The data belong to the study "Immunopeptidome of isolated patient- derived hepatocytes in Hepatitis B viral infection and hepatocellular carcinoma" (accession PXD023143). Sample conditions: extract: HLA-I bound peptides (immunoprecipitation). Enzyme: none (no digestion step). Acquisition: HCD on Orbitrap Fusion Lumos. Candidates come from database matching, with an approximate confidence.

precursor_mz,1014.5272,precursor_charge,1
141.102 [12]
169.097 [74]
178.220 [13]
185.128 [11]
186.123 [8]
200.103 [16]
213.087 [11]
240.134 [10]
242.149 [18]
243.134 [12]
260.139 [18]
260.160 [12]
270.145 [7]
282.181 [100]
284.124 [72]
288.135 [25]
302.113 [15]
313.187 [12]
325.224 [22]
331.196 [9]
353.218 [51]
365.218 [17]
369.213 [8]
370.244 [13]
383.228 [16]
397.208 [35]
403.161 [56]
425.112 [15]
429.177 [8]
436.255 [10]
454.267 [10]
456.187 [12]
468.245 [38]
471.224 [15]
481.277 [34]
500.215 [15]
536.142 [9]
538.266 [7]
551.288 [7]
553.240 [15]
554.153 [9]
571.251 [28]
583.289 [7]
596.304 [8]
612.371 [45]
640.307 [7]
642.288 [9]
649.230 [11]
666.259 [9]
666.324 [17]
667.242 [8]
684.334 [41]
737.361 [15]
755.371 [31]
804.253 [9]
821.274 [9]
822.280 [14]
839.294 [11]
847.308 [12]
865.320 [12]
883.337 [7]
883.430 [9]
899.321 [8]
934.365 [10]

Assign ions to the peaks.
260.160: y2+, 331.196: y3+, 612.371: y6+, 288.135: b2+, 403.161: b3+, 500.215: b4+, 571.251: b5+, 684.334: b6+, 755.371: b7+, 883.430: b8+, 242.149: y2-H2O+, 313.187: y3-H2O+, 553.240: b5-H2O+, 666.324: b6-H2O+, 737.361: b7-H2O+, 260.139: a2+, 282.181: int. PAL, 284.124: int. DPA, 353.218: int. PALA, 397.208: int. DPAL, 481.277: int. PALAQ

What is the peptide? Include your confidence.
#1 TWDPALAQI, probability 99%

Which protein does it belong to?
Glioma pathogenesis-related protein 1 (GLIPR1, P48060), residues 59 to 67.

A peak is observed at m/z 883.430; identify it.
The ion b8+ gives the peak at m/z 883.430; it corresponds to the first 8 residues (TWDPALAQ), charge 1+.

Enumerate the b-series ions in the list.
b2, b3, b4, b5, b6, b7 and b8.